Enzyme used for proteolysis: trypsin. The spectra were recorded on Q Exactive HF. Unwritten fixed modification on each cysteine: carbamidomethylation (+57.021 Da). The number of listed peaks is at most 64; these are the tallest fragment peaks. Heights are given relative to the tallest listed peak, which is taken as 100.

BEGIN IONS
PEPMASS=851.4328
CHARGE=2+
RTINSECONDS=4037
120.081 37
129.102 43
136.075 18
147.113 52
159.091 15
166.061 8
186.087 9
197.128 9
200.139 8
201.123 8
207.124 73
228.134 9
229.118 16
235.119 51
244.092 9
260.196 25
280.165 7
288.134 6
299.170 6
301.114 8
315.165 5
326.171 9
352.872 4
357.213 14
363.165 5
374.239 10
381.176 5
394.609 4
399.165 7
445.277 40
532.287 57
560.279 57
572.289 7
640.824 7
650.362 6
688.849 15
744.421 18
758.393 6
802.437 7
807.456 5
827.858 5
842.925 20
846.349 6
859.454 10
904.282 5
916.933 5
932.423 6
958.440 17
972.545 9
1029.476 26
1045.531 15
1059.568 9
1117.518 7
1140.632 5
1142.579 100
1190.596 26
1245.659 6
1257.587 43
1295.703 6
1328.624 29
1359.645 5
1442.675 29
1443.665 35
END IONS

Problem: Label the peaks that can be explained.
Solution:
* 147.113 = y1
* 260.196 = y2
* 374.239 = y3
* 445.277 = y4
* 744.421 = y7
* 859.454 = y8
* 1045.531 = y9
* 688.849 = y12^2
* 326.171 = b3
* 560.279 = b5
* 958.440 = b8
* 1029.476 = b9
* 1257.587 = b11
* 1328.624 = b12
* 1442.675 = b13
* 129.102 = y1-H2O
* 357.213 = y3-NH3
* 197.128 = a2
* 532.287 = a5
* 842.925 = prec-NH3^2
* 186.087 = int AN
* 200.139 = int NL-CO
* 201.123 = int LD-CO
* 207.124 = int PH-CO
* 228.134 = int NL
* 229.118 = int LD
* 235.119 = int PH
* 299.170 = int ANL
* 301.114 = int DAN
* 399.165 = int PWD
* 159.091 = imm. W

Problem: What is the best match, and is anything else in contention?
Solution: {"(-17.03)-QLTPHPWDALDANLK": 0.99}